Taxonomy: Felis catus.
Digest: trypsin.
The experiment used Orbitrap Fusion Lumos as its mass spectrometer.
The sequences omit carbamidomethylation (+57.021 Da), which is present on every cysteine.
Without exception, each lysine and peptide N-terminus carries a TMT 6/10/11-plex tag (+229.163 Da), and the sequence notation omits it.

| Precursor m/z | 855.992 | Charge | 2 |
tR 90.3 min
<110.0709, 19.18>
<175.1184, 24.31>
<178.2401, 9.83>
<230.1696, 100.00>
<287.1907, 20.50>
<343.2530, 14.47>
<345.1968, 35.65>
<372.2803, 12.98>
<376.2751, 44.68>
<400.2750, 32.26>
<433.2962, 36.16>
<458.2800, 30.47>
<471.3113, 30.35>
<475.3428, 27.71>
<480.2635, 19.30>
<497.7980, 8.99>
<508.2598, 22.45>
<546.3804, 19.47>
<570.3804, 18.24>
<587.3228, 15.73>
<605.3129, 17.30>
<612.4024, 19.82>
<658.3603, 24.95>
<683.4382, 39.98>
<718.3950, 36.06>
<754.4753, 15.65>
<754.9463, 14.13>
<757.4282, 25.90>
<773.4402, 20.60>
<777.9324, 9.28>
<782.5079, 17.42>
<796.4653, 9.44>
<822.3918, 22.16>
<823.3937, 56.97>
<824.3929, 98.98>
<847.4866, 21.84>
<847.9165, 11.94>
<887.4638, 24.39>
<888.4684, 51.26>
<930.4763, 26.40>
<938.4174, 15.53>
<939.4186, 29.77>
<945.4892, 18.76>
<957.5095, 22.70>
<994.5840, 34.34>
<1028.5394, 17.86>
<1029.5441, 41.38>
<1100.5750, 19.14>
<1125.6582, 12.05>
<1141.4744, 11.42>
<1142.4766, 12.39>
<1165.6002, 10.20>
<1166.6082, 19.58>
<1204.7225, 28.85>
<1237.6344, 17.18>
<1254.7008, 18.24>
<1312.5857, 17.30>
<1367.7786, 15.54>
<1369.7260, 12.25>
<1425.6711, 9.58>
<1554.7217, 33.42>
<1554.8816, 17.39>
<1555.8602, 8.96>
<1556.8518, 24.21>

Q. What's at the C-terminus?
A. K, that is, lysine.

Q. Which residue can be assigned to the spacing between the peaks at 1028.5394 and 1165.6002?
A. The spacing comes out at 137.0608. That corresponds to histidine (H), residue mass 137.0589.

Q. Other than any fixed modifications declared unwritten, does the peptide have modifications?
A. Nope.

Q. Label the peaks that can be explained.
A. Imm-H (110.0709), whole tag (230.1696), b1 (343.2530), y1 (376.2751), y2 (433.2962), b2 (458.2800), y3 (546.3804), b3 (587.3228), b4 (658.3603), y4 (683.4382), y5 (754.4753), b5 (757.4282), b7 (957.5095), b8 (1028.5394), b9 (1165.6002)

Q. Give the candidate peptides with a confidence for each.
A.
* LDEAVAEAHLGK (high, 99%)

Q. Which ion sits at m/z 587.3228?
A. At m/z 587.3228 the ion is b3, which denotes the first 3 residues (LDE), charge 1+.